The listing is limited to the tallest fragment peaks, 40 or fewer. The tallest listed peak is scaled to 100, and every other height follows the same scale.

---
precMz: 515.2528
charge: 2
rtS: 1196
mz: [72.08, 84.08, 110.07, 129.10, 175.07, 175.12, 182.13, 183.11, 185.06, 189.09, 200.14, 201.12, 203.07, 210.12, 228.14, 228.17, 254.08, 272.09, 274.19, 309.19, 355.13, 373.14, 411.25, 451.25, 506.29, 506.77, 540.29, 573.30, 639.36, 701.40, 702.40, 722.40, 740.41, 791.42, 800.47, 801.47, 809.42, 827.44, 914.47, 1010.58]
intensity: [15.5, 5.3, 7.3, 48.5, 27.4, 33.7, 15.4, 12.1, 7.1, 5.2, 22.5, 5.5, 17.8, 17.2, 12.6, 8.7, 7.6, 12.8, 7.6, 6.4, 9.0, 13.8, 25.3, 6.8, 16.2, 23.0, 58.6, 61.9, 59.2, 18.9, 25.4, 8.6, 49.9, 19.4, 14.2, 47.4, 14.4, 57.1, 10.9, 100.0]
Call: DSSTVEHVR
Confidence: 0.99
PTMs: none | Calculated mass: 1028.4887 Da | Precursor error: +2.3 ppm | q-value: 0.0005 | From protein: Cytoplasmic FMR1-interacting protein 2 (CYFIP2, Q96F07) | Protein positions: 1256-1264 | Measured neutral mass: 1028.491 Da | Stretches of unproven order: none
Identified fragments:
| m/z | ion |
|---|---|
| 639.36 | y5 |
| 540.29 | y4 |
| 827.44 | y7 |
| 740.41 | y6 |
| 175.12 | y1 |
| 175.07 | a2 |
| 411.25 | y3 |
| 203.07 | b2 |
| 72.08 | imm V |
| 809.42 | y7-H2O |
| 373.14 | b4-H2O |
| 272.09 | b3-H2O |
| 183.11 | internal TV-H2O |
| 914.47 | y8 |
| 722.40 | y6-H2O |
| 274.19 | y2 |
| 110.07 | imm H |
| 185.06 | b2-H2O |
| 201.12 | internal TV |
| 189.09 | internal ST |

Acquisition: The sample material stems from Homo sapiens. Sample conditions: extract: MHC class I immunoprecipitated peptides. The analysis was done without digesting the sample with a protease. Which instrument? orbitrap.